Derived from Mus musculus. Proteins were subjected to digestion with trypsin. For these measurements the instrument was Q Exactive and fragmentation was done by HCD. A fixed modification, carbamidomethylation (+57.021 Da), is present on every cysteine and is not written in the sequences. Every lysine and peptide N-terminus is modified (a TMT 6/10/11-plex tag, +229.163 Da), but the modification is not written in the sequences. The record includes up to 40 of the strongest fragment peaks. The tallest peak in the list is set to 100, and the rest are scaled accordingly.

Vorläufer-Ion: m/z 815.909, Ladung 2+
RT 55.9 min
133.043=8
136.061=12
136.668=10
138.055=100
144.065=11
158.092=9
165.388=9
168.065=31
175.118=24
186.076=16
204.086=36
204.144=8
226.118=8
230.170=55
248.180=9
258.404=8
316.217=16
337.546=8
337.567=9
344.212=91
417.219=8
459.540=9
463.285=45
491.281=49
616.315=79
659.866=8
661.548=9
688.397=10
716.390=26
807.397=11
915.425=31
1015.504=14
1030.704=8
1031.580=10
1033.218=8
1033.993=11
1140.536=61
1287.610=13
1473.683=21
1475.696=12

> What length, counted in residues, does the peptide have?
13 residues in total.

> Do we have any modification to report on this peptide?
Nope.

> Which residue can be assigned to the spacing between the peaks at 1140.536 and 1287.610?
The peaks are 147.074 apart, matching phenylalanine (F) with residue mass 147.068.

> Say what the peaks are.
175.118 (y1); 417.219 (y4); 616.315 (y6); 915.425 (y9); 1140.536 (y11); 1287.610 (y12); 344.212 (b1); 491.281 (b2); 716.390 (b4); 1015.504 (b7); 158.092 (y1-17); 316.217 (a1); 463.285 (a2); 688.397 (a4); 807.397 (parent-17(2+)); 226.118 (int. PQ); 230.170 (whole tag)

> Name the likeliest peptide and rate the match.
NFPQPSDAQGQGR [0.99]

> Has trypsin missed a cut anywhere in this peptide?
No missed cleavages.

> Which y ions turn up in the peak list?
y1, y4, y6, y9, y11 and y12.